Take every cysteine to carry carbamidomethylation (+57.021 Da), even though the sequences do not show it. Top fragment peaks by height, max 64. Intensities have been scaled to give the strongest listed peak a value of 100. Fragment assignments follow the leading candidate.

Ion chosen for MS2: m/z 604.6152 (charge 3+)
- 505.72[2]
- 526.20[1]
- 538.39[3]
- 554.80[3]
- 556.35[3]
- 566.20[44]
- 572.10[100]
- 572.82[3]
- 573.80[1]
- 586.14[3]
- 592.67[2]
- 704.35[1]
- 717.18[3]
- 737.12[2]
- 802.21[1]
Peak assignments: 538.39 [y9^2+], 717.18 [y12^2+], 554.80 [b9^2+], 526.20 [b5-H3PO4], 505.72 [b9-H3PO4^2+], 556.35 [b10-H3PO4^2+], 572.10 [prec-H3PO4^3+]
Putative peptide: (ac)-S(ph)GLEDIKNETVDLEK (prob. 0.90)
Calculated monoisotopic mass: 1810.8238 Da; Cleavages seen: 3 of 14; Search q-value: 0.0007; Protein: ATPase 1, plasma membrane-type (AHA1, P20649); Position in protein: 2-16; Stretches of unproven order: S1-L3, E4-I6, K7-E9, T10-K15

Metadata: The biological material was derived from Arabidopsis thaliana. Sample details: material: guard cell protoplasts; extract: phosphopeptides (HAMMOC enrichment). Proteolysis: trypsin. MS used: LTQ Orbitrap. Expect fragment mass errors of up to 0.5 m/z.